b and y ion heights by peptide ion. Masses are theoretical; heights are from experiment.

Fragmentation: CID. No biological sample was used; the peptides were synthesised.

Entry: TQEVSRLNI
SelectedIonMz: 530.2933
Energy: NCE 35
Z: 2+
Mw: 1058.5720
peakList:
- mz: 230.114
  intensity: 45
  annotation: "b2"
- mz: 246.145
  intensity: 10
  annotation: "y2"
- mz: 258.169
  intensity: 1
  annotation: "y4 2+"
- mz: 301.685
  intensity: 1
  annotation: "y5 2+"
- mz: 351.182
  intensity: 1
  annotation: "b6 2+"
- mz: 351.219
  intensity: 1
  annotation: "y6 2+"
- mz: 359.156
  intensity: 27
  annotation: "b3"
- mz: 359.229
  intensity: 27
  annotation: "y3"
- mz: 407.725
  intensity: 3
  annotation: "b7 2+"
- mz: 458.225
  intensity: 17
  annotation: "b4"
- mz: 464.746
  intensity: 47
  annotation: "b8 2+"
- mz: 479.769
  intensity: 4
  annotation: "y8 2+"
- mz: 515.330
  intensity: 8
  annotation: "y4"
- mz: 545.257
  intensity: 2
  annotation: "b5"
- mz: 602.362
  intensity: 46
  annotation: "y5"
- mz: 701.358
  intensity: 51
  annotation: "b6"
- mz: 701.430
  intensity: 51
  annotation: "y6"
- mz: 814.442
  intensity: 27
  annotation: "b7"
- mz: 830.473
  intensity: 100
  annotation: "y7"
- mz: 928.485
  intensity: 3
  annotation: "b8"
- mz: 958.532
  intensity: 1
  annotation: "y8"

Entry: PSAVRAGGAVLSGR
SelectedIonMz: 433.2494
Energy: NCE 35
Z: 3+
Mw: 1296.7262
peakList:
- mz: 160.090
  intensity: 1
  annotation: "y3 2+"
- mz: 175.119
  intensity: 1
  annotation: "y1"
- mz: 185.092
  intensity: 6
  annotation: "b2"
- mz: 216.632
  intensity: 1
  annotation: "y4 2+"
- mz: 232.140
  intensity: 2
  annotation: "y2"
- mz: 256.129
  intensity: 2
  annotation: "b3"
- mz: 256.153
  intensity: 2
  annotation: "b5 2+"
- mz: 266.166
  intensity: 1
  annotation: "y5 2+"
- mz: 301.685
  intensity: 1
  annotation: "y6 2+"
- mz: 319.172
  intensity: 12
  annotation: "y3"
- mz: 320.182
  intensity: 2
  annotation: "b7 2+"
- mz: 330.195
  intensity: 1
  annotation: "y7 2+"
- mz: 348.693
  intensity: 1
  annotation: "b8 2+"
- mz: 355.198
  intensity: 1
  annotation: "b4"
- mz: 358.706
  intensity: 1
  annotation: "y8 2+"
- mz: 384.212
  intensity: 8
  annotation: "b9 2+"
- mz: 394.225
  intensity: 1
  annotation: "y9 2+"
- mz: 432.257
  intensity: 1
  annotation: "y4"
- mz: 433.746
  intensity: 1
  annotation: "b10 2+"
- mz: 472.275
  intensity: 2
  annotation: "y10 2+"
- mz: 490.288
  intensity: 2
  annotation: "b11 2+"
- mz: 511.299
  intensity: 1
  annotation: "b5"
- mz: 521.809
  intensity: 7
  annotation: "y11 2+"
- mz: 531.325
  intensity: 4
  annotation: "y5"
- mz: 533.804
  intensity: 1
  annotation: "b12 2+"
- mz: 557.328
  intensity: 62
  annotation: "y12 2+"
- mz: 562.315
  intensity: 1
  annotation: "b13 2+"
- mz: 582.336
  intensity: 1
  annotation: "b6"
- mz: 600.844
  intensity: 100
  annotation: "y13 2+"
- mz: 639.357
  intensity: 1
  annotation: "b7"
- mz: 659.383
  intensity: 1
  annotation: "y7"
- mz: 696.379
  intensity: 1
  annotation: "b8"
- mz: 716.405
  intensity: 1
  annotation: "y8"
- mz: 767.416
  intensity: 7
  annotation: "b9"
- mz: 787.442
  intensity: 1
  annotation: "y9"
- mz: 866.484
  intensity: 3
  annotation: "b10"

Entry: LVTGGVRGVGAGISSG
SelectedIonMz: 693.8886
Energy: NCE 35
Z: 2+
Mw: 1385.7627
peakList:
- mz: 213.160
  intensity: 3
  annotation: "b2"
- mz: 250.103
  intensity: 11
  annotation: "y3"
- mz: 314.207
  intensity: 3
  annotation: "b3"
- mz: 363.187
  intensity: 2
  annotation: "y4"
- mz: 371.229
  intensity: 1
  annotation: "b4"
- mz: 420.209
  intensity: 12
  annotation: "y5"
- mz: 420.259
  intensity: 12
  annotation: "b9 2+"
- mz: 428.250
  intensity: 3
  annotation: "b5"
- mz: 448.769
  intensity: 1
  annotation: "b10 2+"
- mz: 480.267
  intensity: 1
  annotation: "y11 2+"
- mz: 484.288
  intensity: 2
  annotation: "b11 2+"
- mz: 491.246
  intensity: 9
  annotation: "y6"
- mz: 512.799
  intensity: 17
  annotation: "b12 2+"
- mz: 527.319
  intensity: 8
  annotation: "b6"
- mz: 537.289
  intensity: 2
  annotation: "y13 2+"
- mz: 548.267
  intensity: 58
  annotation: "y7"
- mz: 587.812
  intensity: 71
  annotation: "y14 2+"
- mz: 612.857
  intensity: 53
  annotation: "b14 2+"
- mz: 637.347
  intensity: 3
  annotation: "y15 2+"
- mz: 647.336
  intensity: 26
  annotation: "y8"
- mz: 656.373
  intensity: 18
  annotation: "b15 2+"
- mz: 683.420
  intensity: 15
  annotation: "b7"
- mz: 704.357
  intensity: 11
  annotation: "y9"
- mz: 740.441
  intensity: 5
  annotation: "b8"
- mz: 839.510
  intensity: 100
  annotation: "b9"
- mz: 860.458
  intensity: 22
  annotation: "y10"
- mz: 896.531
  intensity: 17
  annotation: "b10"
- mz: 959.527
  intensity: 4
  annotation: "y11"
- mz: 967.568
  intensity: 42
  annotation: "b11"
- mz: 1016.548
  intensity: 8
  annotation: "y12"
- mz: 1024.590
  intensity: 21
  annotation: "b12"
- mz: 1073.570
  intensity: 14
  annotation: "y13"
- mz: 1137.674
  intensity: 67
  annotation: "b13"
- mz: 1174.617
  intensity: 25
  annotation: "y14"
- mz: 1224.706
  intensity: 3
  annotation: "b14"
- mz: 1273.686
  intensity: 1
  annotation: "y15"

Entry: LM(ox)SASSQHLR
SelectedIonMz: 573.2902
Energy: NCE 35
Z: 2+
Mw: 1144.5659
peakList:
- mz: 175.119
  intensity: 6
  annotation: "y1"
- mz: 261.127
  intensity: 17
  annotation: "b2"
- mz: 288.203
  intensity: 13
  annotation: "y2"
- mz: 348.159
  intensity: 5
  annotation: "b3"
- mz: 364.196
  intensity: 1
  annotation: "y6 2+"
- mz: 419.196
  intensity: 8
  annotation: "b4"
- mz: 425.262
  intensity: 20
  annotation: "y3"
- mz: 443.230
  intensity: 19
  annotation: "y8 2+"
- mz: 486.234
  intensity: 3
  annotation: "b9 2+"
- mz: 506.228
  intensity: 4
  annotation: "b5"
- mz: 516.748
  intensity: 39
  annotation: "y9 2+"
- mz: 553.320
  intensity: 15
  annotation: "y4"
- mz: 593.260
  intensity: 1
  annotation: "b6"
- mz: 640.353
  intensity: 24
  annotation: "y5"
- mz: 721.319
  intensity: 5
  annotation: "b7"
- mz: 727.385
  intensity: 64
  annotation: "y6"
- mz: 798.422
  intensity: 20
  annotation: "y7"
- mz: 858.377
  intensity: 11
  annotation: "b8"
- mz: 885.454
  intensity: 100
  annotation: "y8"
- mz: 971.461
  intensity: 13
  annotation: "b9"
- mz: 1032.489
  intensity: 1
  annotation: "y9"

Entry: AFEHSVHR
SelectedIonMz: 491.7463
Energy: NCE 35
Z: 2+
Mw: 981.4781
peakList:
- mz: 175.119
  intensity: 21
  annotation: "y1"
- mz: 219.113
  intensity: 17
  annotation: "b2"
- mz: 249.643
  intensity: 2
  annotation: "y4 2+"
- mz: 312.178
  intensity: 33
  annotation: "y2"
- mz: 318.172
  intensity: 50
  annotation: "y5 2+"
- mz: 336.161
  intensity: 6
  annotation: "b6 2+"
- mz: 348.155
  intensity: 5
  annotation: "b3"
- mz: 382.694
  intensity: 50
  annotation: "y6 2+"
- mz: 404.690
  intensity: 1
  annotation: "b7 2+"
- mz: 411.246
  intensity: 16
  annotation: "y3"
- mz: 456.228
  intensity: 47
  annotation: "y7 2+"
- mz: 485.214
  intensity: 100
  annotation: "b4"
- mz: 498.278
  intensity: 40
  annotation: "y4"
- mz: 572.246
  intensity: 12
  annotation: "b5"
- mz: 635.337
  intensity: 59
  annotation: "y5"
- mz: 671.315
  intensity: 12
  annotation: "b6"
- mz: 764.380
  intensity: 25
  annotation: "y6"
- mz: 808.374
  intensity: 25
  annotation: "b7"
- mz: 911.448
  intensity: 1
  annotation: "y7"

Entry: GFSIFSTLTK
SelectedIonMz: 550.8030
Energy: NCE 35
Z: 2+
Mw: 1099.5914
peakList:
- mz: 205.097
  intensity: 11
  annotation: "b2"
- mz: 248.160
  intensity: 8
  annotation: "y2"
- mz: 275.166
  intensity: 1
  annotation: "y5 2+"
- mz: 292.129
  intensity: 11
  annotation: "b3"
- mz: 348.700
  intensity: 1
  annotation: "y6 2+"
- mz: 361.245
  intensity: 5
  annotation: "y3"
- mz: 405.213
  intensity: 16
  annotation: "b4"
- mz: 405.242
  intensity: 16
  annotation: "y7 2+"
- mz: 448.758
  intensity: 7
  annotation: "y8 2+"
- mz: 462.292
  intensity: 13
  annotation: "y4"
- mz: 522.292
  intensity: 1
  annotation: "y9 2+"
- mz: 639.314
  intensity: 6
  annotation: "b6"
- mz: 696.393
  intensity: 100
  annotation: "y6"
- mz: 740.361
  intensity: 2
  annotation: "b7"
- mz: 809.477
  intensity: 19
  annotation: "y7"
- mz: 853.445
  intensity: 5
  annotation: "b8"
- mz: 896.509
  intensity: 53
  annotation: "y8"
- mz: 954.493
  intensity: 6
  annotation: "b9"

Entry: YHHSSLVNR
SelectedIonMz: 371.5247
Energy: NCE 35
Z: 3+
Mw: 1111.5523
peakList:
- mz: 145.085
  intensity: 1
  annotation: "y2 2+"
- mz: 151.068
  intensity: 1
  annotation: "b2 2+"
- mz: 175.119
  intensity: 31
  annotation: "y1"
- mz: 194.619
  intensity: 5
  annotation: "y3 2+"
- mz: 219.598
  intensity: 4
  annotation: "b3 2+"
- mz: 251.161
  intensity: 21
  annotation: "y4 2+"
- mz: 263.114
  intensity: 9
  annotation: "b4 2+"
- mz: 289.162
  intensity: 46
  annotation: "y2"
- mz: 294.677
  intensity: 4
  annotation: "y5 2+"
- mz: 301.130
  intensity: 13
  annotation: "b2"
- mz: 306.630
  intensity: 43
  annotation: "b5 2+"
- mz: 338.193
  intensity: 10
  annotation: "y6 2+"
- mz: 363.172
  intensity: 77
  annotation: "b6 2+"
- mz: 388.230
  intensity: 100
  annotation: "y3"
- mz: 406.722
  intensity: 21
  annotation: "y7 2+"
- mz: 412.706
  intensity: 29
  annotation: "b7 2+"
- mz: 438.188
  intensity: 20
  annotation: "b3"
- mz: 469.728
  intensity: 26
  annotation: "b8 2+"
- mz: 475.252
  intensity: 51
  annotation: "y8 2+"
- mz: 501.314
  intensity: 54
  annotation: "y4"
- mz: 525.220
  intensity: 4
  annotation: "b4"
- mz: 588.346
  intensity: 10
  annotation: "y5"
- mz: 612.253
  intensity: 9
  annotation: "b5"
- mz: 675.378
  intensity: 3
  annotation: "y6"
- mz: 725.337
  intensity: 5
  annotation: "b6"
- mz: 812.437
  intensity: 1
  annotation: "y7"
- mz: 824.405
  intensity: 1
  annotation: "b7"

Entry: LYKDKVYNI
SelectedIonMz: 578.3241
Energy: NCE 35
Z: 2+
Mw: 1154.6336
peakList:
- mz: 246.145
  intensity: 11
  annotation: "y2"
- mz: 277.155
  intensity: 16
  annotation: "b2"
- mz: 318.689
  intensity: 1
  annotation: "y5 2+"
- mz: 374.224
  intensity: 1
  annotation: "b6 2+"
- mz: 376.203
  intensity: 1
  annotation: "y6 2+"
- mz: 405.250
  intensity: 3
  annotation: "b3"
- mz: 409.208
  intensity: 11
  annotation: "y3"
- mz: 440.250
  intensity: 63
  annotation: "y7 2+"
- mz: 455.755
  intensity: 6
  annotation: "b7 2+"
- mz: 508.277
  intensity: 3
  annotation: "y4"
- mz: 512.777
  intensity: 35
  annotation: "b8 2+"
- mz: 520.277
  intensity: 12
  annotation: "b4"
- mz: 521.782
  intensity: 100
  annotation: "y8 2+"
- mz: 636.372
  intensity: 11
  annotation: "y5"
- mz: 648.372
  intensity: 9
  annotation: "b5"
- mz: 747.440
  intensity: 22
  annotation: "b6"
- mz: 751.398
  intensity: 51
  annotation: "y6"
- mz: 879.493
  intensity: 74
  annotation: "y7"
- mz: 910.503
  intensity: 29
  annotation: "b7"
- mz: 1024.546
  intensity: 5
  annotation: "b8"
- mz: 1042.557
  intensity: 7
  annotation: "y8"

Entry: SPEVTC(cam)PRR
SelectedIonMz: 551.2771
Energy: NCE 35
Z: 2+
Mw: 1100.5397
peakList:
- mz: 175.119
  intensity: 19
  annotation: "y1"
- mz: 185.092
  intensity: 11
  annotation: "b2"
- mz: 294.655
  intensity: 5
  annotation: "y4 2+"
- mz: 314.135
  intensity: 34
  annotation: "b3"
- mz: 331.220
  intensity: 2
  annotation: "y2"
- mz: 345.179
  intensity: 4
  annotation: "y5 2+"
- mz: 394.713
  intensity: 100
  annotation: "y6 2+"
- mz: 413.203
  intensity: 15
  annotation: "b4"
- mz: 428.273
  intensity: 24
  annotation: "y3"
- mz: 459.235
  intensity: 46
  annotation: "y7 2+"
- mz: 464.221
  intensity: 7
  annotation: "b8 2+"
- mz: 507.761
  intensity: 30
  annotation: "y8 2+"
- mz: 514.251
  intensity: 11
  annotation: "b5"
- mz: 588.303
  intensity: 13
  annotation: "y4"
- mz: 674.281
  intensity: 7
  annotation: "b6"
- mz: 689.351
  intensity: 24
  annotation: "y5"
- mz: 771.334
  intensity: 26
  annotation: "b7"
- mz: 788.420
  intensity: 11
  annotation: "y6"
- mz: 917.462
  intensity: 3
  annotation: "y7"
- mz: 927.435
  intensity: 44
  annotation: "b8"
- mz: 1014.515
  intensity: 1
  annotation: "y8"

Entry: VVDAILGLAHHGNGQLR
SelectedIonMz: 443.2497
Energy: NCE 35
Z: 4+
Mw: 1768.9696
peakList:
- mz: 144.605
  intensity: 1
  annotation: "y2 2+"
- mz: 175.119
  intensity: 1
  annotation: "y1"
- mz: 199.144
  intensity: 4
  annotation: "b2"
- mz: 237.145
  intensity: 1
  annotation: "y4 2+"
- mz: 261.140
  intensity: 1
  annotation: "y7 3+"
- mz: 288.203
  intensity: 1
  annotation: "y2"
- mz: 294.167
  intensity: 1
  annotation: "y5 2+"
- mz: 306.827
  intensity: 1
  annotation: "y8 3+"
- mz: 314.171
  intensity: 1
  annotation: "b3"
- mz: 368.200
  intensity: 1
  annotation: "y10 3+"
- mz: 385.208
  intensity: 1
  annotation: "b4"
- mz: 387.207
  intensity: 3
  annotation: "y11 3+"
- mz: 391.207
  intensity: 1
  annotation: "y7 2+"
- mz: 395.224
  intensity: 1
  annotation: "b12 3+"
- mz: 416.262
  intensity: 1
  annotation: "y3"
- mz: 424.902
  intensity: 6
  annotation: "y12 3+"
- mz: 452.246
  intensity: 1
  annotation: "b14 3+"
- mz: 459.736
  intensity: 1
  annotation: "y8 2+"
- mz: 462.597
  intensity: 3
  annotation: "y13 3+"
- mz: 473.283
  intensity: 1
  annotation: "y4"
- mz: 486.276
  intensity: 4
  annotation: "y14 3+"
- mz: 495.255
  intensity: 3
  annotation: "y9 2+"
- mz: 495.293
  intensity: 3
  annotation: "b10 2+"
- mz: 498.292
  intensity: 2
  annotation: "b5"
- mz: 524.618
  intensity: 100
  annotation: "y15 3+"
- mz: 551.797
  intensity: 2
  annotation: "y10 2+"
- mz: 557.641
  intensity: 21
  annotation: "y16 3+"
- mz: 563.822
  intensity: 1
  annotation: "b11 2+"
- mz: 580.308
  intensity: 13
  annotation: "y11 2+"
- mz: 587.326
  intensity: 1
  annotation: "y5"
- mz: 592.333
  intensity: 1
  annotation: "b12 2+"
- mz: 611.376
  intensity: 1
  annotation: "b6"
- mz: 636.850
  intensity: 9
  annotation: "y12 2+"
- mz: 644.347
  intensity: 1
  annotation: "y6"
- mz: 649.354
  intensity: 1
  annotation: "b13 2+"
- mz: 668.398
  intensity: 1
  annotation: "b7"
- mz: 693.392
  intensity: 1
  annotation: "y13 2+"
- mz: 728.910
  intensity: 1
  annotation: "y14 2+"
- mz: 741.894
  intensity: 1
  annotation: "b15 2+"
- mz: 781.406
  intensity: 1
  annotation: "y7"
- mz: 781.482
  intensity: 1
  annotation: "b8"
- mz: 786.424
  intensity: 1
  annotation: "y15 2+"
- mz: 798.436
  intensity: 1
  annotation: "b16 2+"
- mz: 918.465
  intensity: 1
  annotation: "y8"
- mz: 989.502
  intensity: 1
  annotation: "y9"
- mz: 989.578
  intensity: 1
  annotation: "b10"

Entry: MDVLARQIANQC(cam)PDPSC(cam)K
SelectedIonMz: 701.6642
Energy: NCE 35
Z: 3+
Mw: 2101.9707
peakList:
- mz: 246.118
  intensity: 1
  annotation: "y4 2+"
- mz: 247.075
  intensity: 6
  annotation: "b2"
- mz: 303.631
  intensity: 1
  annotation: "y5 2+"
- mz: 307.143
  intensity: 6
  annotation: "y2"
- mz: 343.686
  intensity: 1
  annotation: "b6 2+"
- mz: 346.143
  intensity: 9
  annotation: "b3"
- mz: 352.158
  intensity: 11
  annotation: "y6 2+"
- mz: 394.175
  intensity: 4
  annotation: "y3"
- mz: 407.716
  intensity: 3
  annotation: "b7 2+"
- mz: 432.173
  intensity: 10
  annotation: "y7 2+"
- mz: 459.227
  intensity: 4
  annotation: "b4"
- mz: 464.258
  intensity: 6
  annotation: "b8 2+"
- mz: 491.228
  intensity: 100
  annotation: "y4"
- mz: 496.202
  intensity: 7
  annotation: "y8 2+"
- mz: 499.776
  intensity: 6
  annotation: "b9 2+"
- mz: 530.264
  intensity: 2
  annotation: "b5"
- mz: 553.224
  intensity: 13
  annotation: "y9 2+"
- mz: 556.798
  intensity: 7
  annotation: "b10 2+"
- mz: 588.742
  intensity: 18
  annotation: "y10 2+"
- mz: 606.255
  intensity: 6
  annotation: "y5"
- mz: 620.827
  intensity: 30
  annotation: "b11 2+"
- mz: 645.284
  intensity: 9
  annotation: "y11 2+"
- mz: 686.365
  intensity: 12
  annotation: "b6"
- mz: 703.308
  intensity: 1
  annotation: "y6"
- mz: 749.369
  intensity: 2
  annotation: "b13 2+"
- mz: 787.364
  intensity: 9
  annotation: "y13 2+"
- mz: 806.882
  intensity: 21
  annotation: "b14 2+"
- mz: 814.424
  intensity: 10
  annotation: "b7"
- mz: 822.883
  intensity: 23
  annotation: "y14 2+"
- mz: 855.409
  intensity: 1
  annotation: "b15 2+"
- mz: 863.339
  intensity: 27
  annotation: "y7"
- mz: 879.425
  intensity: 23
  annotation: "y15 2+"
- mz: 898.925
  intensity: 2
  annotation: "b16 2+"
- mz: 927.508
  intensity: 20
  annotation: "b8"
- mz: 928.959
  intensity: 20
  annotation: "y16 2+"
- mz: 978.940
  intensity: 5
  annotation: "b17 2+"
- mz: 986.472
  intensity: 12
  annotation: "y17 2+"
- mz: 991.397
  intensity: 6
  annotation: "y8"
- mz: 998.545
  intensity: 20
  annotation: "b9"
- mz: 1105.440
  intensity: 10
  annotation: "y9"
- mz: 1112.588
  intensity: 9
  annotation: "b10"
- mz: 1176.477
  intensity: 7
  annotation: "y10"
- mz: 1240.647
  intensity: 7
  annotation: "b11"
- mz: 1289.561
  intensity: 1
  annotation: "y11"
- mz: 1400.677
  intensity: 4
  annotation: "b12"